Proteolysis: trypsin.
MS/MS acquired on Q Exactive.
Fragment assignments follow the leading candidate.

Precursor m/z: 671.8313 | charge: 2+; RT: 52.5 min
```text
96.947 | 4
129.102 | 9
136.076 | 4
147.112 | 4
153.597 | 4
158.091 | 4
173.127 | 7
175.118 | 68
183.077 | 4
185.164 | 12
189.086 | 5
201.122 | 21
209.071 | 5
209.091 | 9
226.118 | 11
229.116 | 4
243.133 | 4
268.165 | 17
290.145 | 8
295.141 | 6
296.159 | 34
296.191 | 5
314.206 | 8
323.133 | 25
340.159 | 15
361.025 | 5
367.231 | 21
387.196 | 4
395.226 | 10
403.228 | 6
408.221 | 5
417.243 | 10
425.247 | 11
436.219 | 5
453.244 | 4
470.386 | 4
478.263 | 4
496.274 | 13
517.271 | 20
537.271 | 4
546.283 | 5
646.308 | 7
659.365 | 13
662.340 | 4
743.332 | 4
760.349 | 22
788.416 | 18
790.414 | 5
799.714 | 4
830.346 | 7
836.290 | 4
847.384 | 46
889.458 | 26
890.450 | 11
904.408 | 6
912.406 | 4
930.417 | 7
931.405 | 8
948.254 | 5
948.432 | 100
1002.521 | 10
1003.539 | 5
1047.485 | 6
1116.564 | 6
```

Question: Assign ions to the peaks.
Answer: y1 +R = 175.118, y2 +D = 290.145, y3 +L = 403.228, y4 +N = 517.271, y5 +E = 646.308, y6 +N = 760.349, y7 +S = 847.384, y8 +T = 948.432, b2 +[Gln->pyro-Glu]-QA = 183.077, b3 +L = 296.159, b4 +V = 395.226, b5 +T = 496.274, y1-17 = 158.091, y6-17 = 743.332, y8-18 = 930.417, y8-17 = 931.405, b5-18 = 478.263, a3 = 268.165, a4 = 367.231, internal VT-28 = 173.127, internal TS = 189.086, internal VT = 201.122, internal LD = 229.116, internal LVT = 314.206

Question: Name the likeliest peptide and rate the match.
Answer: [Gln->pyro-Glu]-QALVTSNENLDR - 0.99

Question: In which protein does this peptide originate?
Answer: OmpA-like domain-containing protein (NITMOv2_2507, A0A0K2GD97), residues 80 to 91.

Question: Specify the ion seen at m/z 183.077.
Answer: That's b2 at m/z 183.077, in other words the first 2 residues (QA), charge 1+.

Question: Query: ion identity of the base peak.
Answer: At m/z 948.432: y8, corresponding to the last 8 residues (TSNENLDR), charge 1+.

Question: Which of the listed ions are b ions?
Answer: b2, b3, b4 and b5.